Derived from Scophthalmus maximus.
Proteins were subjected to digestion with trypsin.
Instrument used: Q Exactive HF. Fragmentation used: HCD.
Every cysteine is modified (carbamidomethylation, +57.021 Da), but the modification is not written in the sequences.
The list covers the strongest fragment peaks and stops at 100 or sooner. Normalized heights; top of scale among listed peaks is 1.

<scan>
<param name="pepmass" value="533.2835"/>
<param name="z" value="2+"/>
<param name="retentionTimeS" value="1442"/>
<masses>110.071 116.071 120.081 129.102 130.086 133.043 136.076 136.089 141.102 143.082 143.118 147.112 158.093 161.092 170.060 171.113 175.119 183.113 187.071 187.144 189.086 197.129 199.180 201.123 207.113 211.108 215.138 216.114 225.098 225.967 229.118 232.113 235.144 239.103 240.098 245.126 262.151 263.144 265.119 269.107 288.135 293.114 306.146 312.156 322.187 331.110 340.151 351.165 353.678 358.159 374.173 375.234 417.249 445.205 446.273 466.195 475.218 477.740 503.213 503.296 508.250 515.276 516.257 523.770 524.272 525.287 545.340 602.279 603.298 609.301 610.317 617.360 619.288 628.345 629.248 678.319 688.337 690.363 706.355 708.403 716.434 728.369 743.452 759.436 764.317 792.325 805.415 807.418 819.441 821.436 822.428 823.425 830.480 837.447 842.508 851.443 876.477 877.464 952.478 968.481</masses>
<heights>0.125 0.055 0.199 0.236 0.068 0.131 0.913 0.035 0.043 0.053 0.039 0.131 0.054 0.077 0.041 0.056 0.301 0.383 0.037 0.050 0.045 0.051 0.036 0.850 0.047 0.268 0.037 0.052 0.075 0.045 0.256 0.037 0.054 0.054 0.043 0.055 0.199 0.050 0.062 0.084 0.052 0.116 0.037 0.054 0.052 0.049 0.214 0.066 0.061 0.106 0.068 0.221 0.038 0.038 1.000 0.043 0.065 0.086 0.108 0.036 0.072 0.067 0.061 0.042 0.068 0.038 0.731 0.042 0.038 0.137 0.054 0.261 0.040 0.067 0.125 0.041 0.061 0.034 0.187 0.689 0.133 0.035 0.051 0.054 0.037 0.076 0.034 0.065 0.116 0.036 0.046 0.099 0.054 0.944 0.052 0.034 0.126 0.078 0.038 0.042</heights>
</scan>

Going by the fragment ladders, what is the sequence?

From precursor m/z 533.2835 and charge 2+, the neutral mass comes to 1064.552 Da.

y ions in order from the C-terminus, measured from water plus a proton (19.018):
y1 175.119: +156.101 = R
y2 262.151: +87.032 = S
y3 375.234: +113.083 = L/I
y4 446.273: +71.039 = A
y5 545.340: +99.067 = V
y6 708.403: +163.063 = Y
y7 837.447: +129.044 = E
Final y -> MH+: 228.11 = a mass that would fit D + L/I, or E + V, or M + P

Reading from the N-terminal end, the b series starts at a proton (1.007):
b2 229.118: +228.111 = a mass that would fit D + L/I, or E + V, or M + P
b3 358.159: +129.041 = E

That gives [228.111]EYVALSR; these steps do not settle the rest. L stands for leucine or isoleucine, which have the same mass.

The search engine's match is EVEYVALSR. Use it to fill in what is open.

The gap of 228.111 is EV, calculated 228.111.
Peptide mass: 1064.550 Da (calculated).

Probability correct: 0.99
Identified fragments: 175.119 = y(1)+, 262.151 = y(2)+, 375.234 = y(3)+, 446.273 = y(4)+, 545.340 = y(5)+, 708.403 = y(6)+, 837.447 = y(7)+, 229.118 = b(2)+, 358.159 = b(3)+, 158.093 = y(1)-NH3+, 245.126 = y(2)-NH3+, 819.441 = y(7)-H2O+, 211.108 = b(2)-H2O+, 340.151 = b(3)-H2O+, 503.213 = b(4)-H2O+, 602.279 = b(5)-H2O+, 201.123 = a(2)+, 524.272 = prec-H2O++, 143.118 = internal-VA-CO, 171.113 = internal-VA, 265.119 = internal-EY-CO, 293.114 = internal-EY, 136.076 = Y immonium